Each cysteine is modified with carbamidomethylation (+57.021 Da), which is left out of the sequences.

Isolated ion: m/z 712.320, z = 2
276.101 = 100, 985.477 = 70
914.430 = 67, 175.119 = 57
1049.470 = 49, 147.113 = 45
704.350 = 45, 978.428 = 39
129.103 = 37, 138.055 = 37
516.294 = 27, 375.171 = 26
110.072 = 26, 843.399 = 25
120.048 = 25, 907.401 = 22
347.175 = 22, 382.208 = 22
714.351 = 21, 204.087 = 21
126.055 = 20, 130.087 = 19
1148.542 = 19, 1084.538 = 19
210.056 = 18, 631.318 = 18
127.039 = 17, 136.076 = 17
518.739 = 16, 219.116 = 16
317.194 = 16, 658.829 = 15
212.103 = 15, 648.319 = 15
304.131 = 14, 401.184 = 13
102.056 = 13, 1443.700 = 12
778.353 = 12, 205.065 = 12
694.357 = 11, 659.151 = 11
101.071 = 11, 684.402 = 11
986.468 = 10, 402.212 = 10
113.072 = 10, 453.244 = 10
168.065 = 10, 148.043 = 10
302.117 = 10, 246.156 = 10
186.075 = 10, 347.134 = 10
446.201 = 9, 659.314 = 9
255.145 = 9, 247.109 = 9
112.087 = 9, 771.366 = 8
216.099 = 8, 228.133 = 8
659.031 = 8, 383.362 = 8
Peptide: AGM[Oxidation]VAAEM[Oxidation]DAQAAR (very high)
Mods: oxidation on M3 and oxidation on M8; Molecular formula: C55H94N18O22S2; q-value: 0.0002; From protein: t-SNARE coiled-coil homology domain-containing protein (syx-7, O62236); Residues: 112-125; Taxon: Caenorhabditis elegans; Order not fixed by the main ion series: A1-M3, A10-Q11
Peak annotations: a2+ 101.07; Imm-E 102.06; Imm-R-NH3 112.09; y1+ 175.12; b3-CH4SO+ 212.10; y2+ 246.16; b3+ 276.10; int GM[Oxidation]V 304.13; y3+ 317.19; a4+ 347.18; b4+ 375.17; b5-CH4SO+ 382.21; b5+ 446.20; b6-CH4SO+ 453.24; y5+ 516.29; y6+ 631.32; y7-CH4SO+ 714.35; y7+ 778.35; y8-CH4SO+ 843.40; y8+ 907.40; y9-CH4SO+ 914.43; y9+ 978.43; y10-CH4SO+ 985.48; y10+ 1049.47; y11-CH4SO+ 1084.54; y11+ 1148.54

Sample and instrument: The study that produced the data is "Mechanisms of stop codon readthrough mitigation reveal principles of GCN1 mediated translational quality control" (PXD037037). The study covers Caenorhabditis elegans and Homo sapiens. The protease here was trypsin. The measurements used Q Exactive HF as the mass spectrometer and HCD for fragmentation.